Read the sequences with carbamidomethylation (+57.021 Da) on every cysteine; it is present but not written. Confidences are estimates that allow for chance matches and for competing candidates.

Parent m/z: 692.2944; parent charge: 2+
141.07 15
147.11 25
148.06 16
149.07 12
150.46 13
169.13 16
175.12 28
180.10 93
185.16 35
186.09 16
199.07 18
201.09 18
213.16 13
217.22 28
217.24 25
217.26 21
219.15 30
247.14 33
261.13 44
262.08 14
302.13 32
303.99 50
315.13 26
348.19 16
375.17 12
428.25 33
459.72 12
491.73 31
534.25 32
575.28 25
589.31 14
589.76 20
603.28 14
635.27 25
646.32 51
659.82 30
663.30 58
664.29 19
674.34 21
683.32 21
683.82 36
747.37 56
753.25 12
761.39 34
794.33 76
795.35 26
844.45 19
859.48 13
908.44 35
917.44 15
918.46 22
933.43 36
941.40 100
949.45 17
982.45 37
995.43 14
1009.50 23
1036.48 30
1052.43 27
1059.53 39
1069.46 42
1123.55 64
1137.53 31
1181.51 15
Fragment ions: [(175.12, "y1"), (534.25, "y4"), (663.30, "y5"), (794.33, "y6"), (941.40, "y7"), (1069.46, "y8"), (635.27, "y10++"), (186.09, "b3"), (315.13, "b4"), (1052.43, "y8-NH3")]
ID: GGAEQFMEETER
Confidence: very strong
Other contenders: none in contention
PTMs: none | Chemical formula: C56H86N16O23S | Calculated monoisotopic mass: 1382.5772 Da | Precursor error: -2.2 ppm | Intensity explained: 23% | Backbone bonds with an ion: 8 of 11 | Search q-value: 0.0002 | Organism: Bos taurus | Stretches of unproven order: E9-E11

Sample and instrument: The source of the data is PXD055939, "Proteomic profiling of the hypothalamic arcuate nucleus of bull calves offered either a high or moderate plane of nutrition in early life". Biological source: Bos taurus. Sample conditions: material: hypothalamic arcuate nucleus. The enzyme used for digestion was trypsin. Acquisition details: instrument Q Exactive HF, fragmentation HCD.